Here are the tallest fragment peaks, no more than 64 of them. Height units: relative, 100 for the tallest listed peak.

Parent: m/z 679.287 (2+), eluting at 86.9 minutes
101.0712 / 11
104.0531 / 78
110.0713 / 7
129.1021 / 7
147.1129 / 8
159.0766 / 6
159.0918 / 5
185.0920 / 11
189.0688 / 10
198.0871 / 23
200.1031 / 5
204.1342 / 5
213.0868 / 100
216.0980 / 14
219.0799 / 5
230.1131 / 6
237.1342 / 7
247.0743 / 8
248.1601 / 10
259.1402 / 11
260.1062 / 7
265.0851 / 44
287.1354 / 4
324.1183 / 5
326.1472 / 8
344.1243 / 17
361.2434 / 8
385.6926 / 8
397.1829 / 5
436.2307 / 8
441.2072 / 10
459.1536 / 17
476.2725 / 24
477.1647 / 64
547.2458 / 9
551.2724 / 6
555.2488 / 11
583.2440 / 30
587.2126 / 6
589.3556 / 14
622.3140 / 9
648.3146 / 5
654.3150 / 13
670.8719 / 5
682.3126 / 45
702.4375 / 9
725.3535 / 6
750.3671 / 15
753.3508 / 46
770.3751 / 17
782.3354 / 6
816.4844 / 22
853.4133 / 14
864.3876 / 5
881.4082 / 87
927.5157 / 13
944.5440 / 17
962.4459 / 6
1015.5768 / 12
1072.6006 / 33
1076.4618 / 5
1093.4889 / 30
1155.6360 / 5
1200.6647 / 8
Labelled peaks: 101.07: imm Q; 104.05: imm M; 110.07: imm H; 159.09: imm W; 185.09: internal PD-CO; 189.07: b2+; 200.10: internal AQ; 213.09: internal PD; 237.13: internal HV; 247.07: y2-H2O+; 260.11: b3+; 265.09: y2+; 344.12: internal PDM; 436.23: internal HVAQ; 441.21: b8++; 459.15: y4-H2O+; 477.16: y4+; 547.25: b10++; 555.25: a5+; 583.24: b5+; 587.21: y5-H2O+; 654.32: a6+; 682.31: b6+; 725.35: a7+; 753.35: b7+; 853.41: a8+; 864.39: b8-NH3+; 881.41: b8+; 1076.46: b10-NH3+; 1093.49: b10+
ID: MGAWHVAQPDMD, 0.99
Chemical formula: C58H84N16O18S2
Theoretical neutral mass: 1356.5591 Da
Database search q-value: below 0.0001
Neutral mass: 1356.559 Da
Order taken from the database: M1-G2, W4-H5, P9-D10, M11-D12

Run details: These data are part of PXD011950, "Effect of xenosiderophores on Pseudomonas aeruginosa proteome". Sampled organism(s): Pseudomonas aeruginosa PAO1. Conditions of this sample: strain: PAO1; material: cell lysate; medium: iron-starvation medium. Protease for the digest: trypsin. Instrument of acquisition: Q Exactive.